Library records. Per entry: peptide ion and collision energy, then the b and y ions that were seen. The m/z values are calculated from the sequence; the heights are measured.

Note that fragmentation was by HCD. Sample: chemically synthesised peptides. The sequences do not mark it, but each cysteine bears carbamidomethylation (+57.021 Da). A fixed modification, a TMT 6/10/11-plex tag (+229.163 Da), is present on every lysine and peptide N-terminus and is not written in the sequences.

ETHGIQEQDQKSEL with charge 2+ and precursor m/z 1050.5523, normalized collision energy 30
(359.213 32) [b1] (460.260 28) [b2] (597.319 39) [b3] (654.341 20) [b4] (705.434 19) [y4]
(767.425 38) [b5] (820.926 25) [y12++] (833.493 81) [y5] (871.450 32) [y13++] (876.968 44) [b11++]
(895.484 32) [b6] (920.484 30) [b12++] (948.520 17) [y6] (985.005 71) [b13++] (1024.526 27) [b7]
(1076.578 27) [y7] (1152.585 12) [b8] (1205.621 17) [y8] (1267.612 100) [b9] (1333.680 31) [y9]
(1446.764 13) [y10] (1503.785 35) [y11] (1640.844 16) [y12]

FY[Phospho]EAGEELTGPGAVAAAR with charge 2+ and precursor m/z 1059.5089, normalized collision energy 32
(175.119 86) [y1] (246.156 22) [y2] (317.193 34) [y3] (377.239 88) [b1] (388.230 58) [y4]
(487.299 29) [y5] (558.336 18) [y6] (615.357 12) [y7] (620.268 45) [b2] (712.410 75) [y8]
(749.311 77) [b3] (769.432 100) [y9] (820.348 58) [b4] (870.479 82) [y10] (877.369 26) [b5]
(983.563 75) [y11] (1006.412 70) [b6] (1112.606 51) [y12] (1135.455 75) [b7] (1241.648 17) [y13]
(1248.539 55) [b8] (1298.670 58) [y14] (1349.586 14) [b9] (1369.707 54) [y15] (1406.608 23) [b10]
(1498.750 23) [y16] (1631.719 9) [b13] (1730.788 9) [b14] (1741.779 18) [y17] (1801.825 8) [b15]
(1943.899 15) [b17]

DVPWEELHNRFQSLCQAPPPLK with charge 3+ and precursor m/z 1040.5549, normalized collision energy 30
(342.236 11) [y4++] (345.197 79) [b1] (376.276 44) [y1] (390.763 22) [y5++] (444.266 55) [b2]
(586.413 26) [y3] (683.465 46) [y4] (780.518 100) [y5] (851.555 9) [y6] (856.440 7) [b5]
(890.952 8) [b12++] (985.483 12) [b6] (1011.549 9) [y15++] (1068.091 6) [y16++] (1071.025 8) [b15++]
(1135.055 20) [b16++] (1170.573 31) [b17++] (1338.700 24) [y20++] (1388.234 7) [y21++]

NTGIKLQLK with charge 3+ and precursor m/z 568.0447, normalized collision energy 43
(344.213 63) [b1] (376.276 100) [y1] (445.261 27) [b2] (486.816 41) [b5++] (489.360 56) [y2]
(502.282 48) [b3] (543.358 17) [b6++] (544.384 15) [y5++] (600.926 4) [y6++] (607.387 34) [b7++]
(615.366 34) [b4] (617.418 38) [y3] (629.437 22) [y7++] (663.929 8) [b8++] (679.960 14) [y8++]
(730.502 36) [y4] (972.624 5) [b5] (1085.708 2) [b6] (1087.760 2) [y5] (1213.767 2) [b7]

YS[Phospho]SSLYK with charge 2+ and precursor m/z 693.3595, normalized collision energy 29
(370.231 1) [y4++] (376.276 100) [y1] (393.234 70) [b1] (539.339 48) [y2] (560.232 27) [b2]
(647.264 5) [b3] (652.423 17) [y3] (734.296 3) [b4] (739.455 17) [y4] (826.487 43) [y5]
(847.380 2) [b5] (993.486 4) [y6] (1010.443 7) [b6]

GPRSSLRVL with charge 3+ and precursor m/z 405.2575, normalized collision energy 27
(132.102 47) [y1] (231.170 23) [y2] (270.676 100) [b3++] (287.192 60) [b1] (314.192 12) [b4++]
(357.708 16) [b5++] (387.271 49) [y3] (414.250 33) [b6++] (464.290 9) [y8++] (492.301 9) [b7++]
(500.355 53) [y4] (587.388 58) [y5] (674.420 79) [y6]

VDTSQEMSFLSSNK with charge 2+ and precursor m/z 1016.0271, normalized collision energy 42
(329.239 39) [b1] (376.276 40) [y1] (444.266 100) [b2] (490.319 19) [y2] (545.313 24) [b3]
(577.351 21) [y3] (632.345 19) [b4] (664.383 32) [y4] (760.404 26) [b5] (777.467 13) [y5]
(889.446 36) [b6] (924.535 7) [y6] (1011.567 5) [y7] (1020.487 16) [b7] (1107.519 12) [b8]
(1142.608 3) [y8] (1254.587 3) [b9] (1367.671 3) [b10]

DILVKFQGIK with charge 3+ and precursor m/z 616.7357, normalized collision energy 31
(345.197 57) [b1] (376.276 52) [y1] (458.281 33) [b2] (489.360 12) [y2] (514.349 70) [b5++]
(546.381 72) [y3] (571.365 33) [b3] (587.884 58) [b6++] (589.887 66) [y6++] (639.421 46) [y7++]
(651.913 100) [b7++] (670.434 31) [b4] (674.440 30) [y4] (680.424 25) [b8++] (695.963 64) [y8++]
(736.966 44) [b9++] (752.505 83) [y9++] (821.508 46) [y5]

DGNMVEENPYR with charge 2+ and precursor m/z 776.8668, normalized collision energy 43
(175.119 98) [y1] (338.182 6) [y2] (345.197 53) [b1] (402.219 18) [b2] (435.235 46) [y3]
(516.262 97) [b3] (549.278 43) [y4] (647.302 100) [b4] (678.321 24) [y5] (746.370 41) [b5]
(807.363 7) [y6] (875.413 33) [b6] (906.432 6) [y7] (1004.456 15) [b7] (1037.472 4) [y8]
(1118.499 11) [b8] (1151.515 2) [y9] (1208.536 19) [y10]

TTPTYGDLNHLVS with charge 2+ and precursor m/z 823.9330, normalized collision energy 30
(331.218 3) [b1] (432.266 8) [b2] (455.261 5) [y4] (569.304 1) [y5] (630.366 5) [b4]
(665.335 100) [b10++] (682.388 1) [y6] (721.878 46) [b11++] (771.412 25) [b12++] (793.429 5) [b5]
(850.451 1) [b6] (965.478 16) [b7] (1078.562 6) [b8] (1192.605 29) [b9]